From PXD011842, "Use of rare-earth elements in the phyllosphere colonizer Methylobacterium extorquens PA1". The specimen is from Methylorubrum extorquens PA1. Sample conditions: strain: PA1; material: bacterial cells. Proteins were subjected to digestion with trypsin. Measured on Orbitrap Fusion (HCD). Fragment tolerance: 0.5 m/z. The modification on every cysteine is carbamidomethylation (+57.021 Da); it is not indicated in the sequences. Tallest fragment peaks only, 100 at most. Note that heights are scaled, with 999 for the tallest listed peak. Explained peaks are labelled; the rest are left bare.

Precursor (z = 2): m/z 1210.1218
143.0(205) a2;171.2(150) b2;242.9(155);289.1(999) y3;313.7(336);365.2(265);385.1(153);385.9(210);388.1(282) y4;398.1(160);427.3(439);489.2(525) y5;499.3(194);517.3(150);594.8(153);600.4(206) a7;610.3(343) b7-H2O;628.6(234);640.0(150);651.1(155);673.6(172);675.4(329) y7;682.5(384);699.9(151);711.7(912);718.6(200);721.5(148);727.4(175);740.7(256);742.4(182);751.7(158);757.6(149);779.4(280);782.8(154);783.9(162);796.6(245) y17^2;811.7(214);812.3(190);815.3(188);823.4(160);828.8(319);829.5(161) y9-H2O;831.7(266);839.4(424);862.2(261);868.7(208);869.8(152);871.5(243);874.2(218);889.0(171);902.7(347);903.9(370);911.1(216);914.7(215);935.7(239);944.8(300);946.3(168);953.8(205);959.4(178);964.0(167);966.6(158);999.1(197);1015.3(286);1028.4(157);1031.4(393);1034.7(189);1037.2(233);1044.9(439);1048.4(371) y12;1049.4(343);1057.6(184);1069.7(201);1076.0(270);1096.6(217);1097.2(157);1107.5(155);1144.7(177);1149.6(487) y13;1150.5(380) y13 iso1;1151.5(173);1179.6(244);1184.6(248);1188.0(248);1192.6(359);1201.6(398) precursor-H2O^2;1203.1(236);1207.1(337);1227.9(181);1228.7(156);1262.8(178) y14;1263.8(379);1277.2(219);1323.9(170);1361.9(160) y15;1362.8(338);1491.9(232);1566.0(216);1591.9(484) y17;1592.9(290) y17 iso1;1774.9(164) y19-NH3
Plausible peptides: {"AVLEGSATVTEVLTGGSGDSVTVGGR": 0.90}
Modifications: none
Chemical formula: C100H171N29O40
Calculated monoisotopic mass: 2418.2238 Da
Matched intensity: 25%
Cleavages seen: 10 of 25
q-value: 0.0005
Measured neutral mass: 2418.229 Da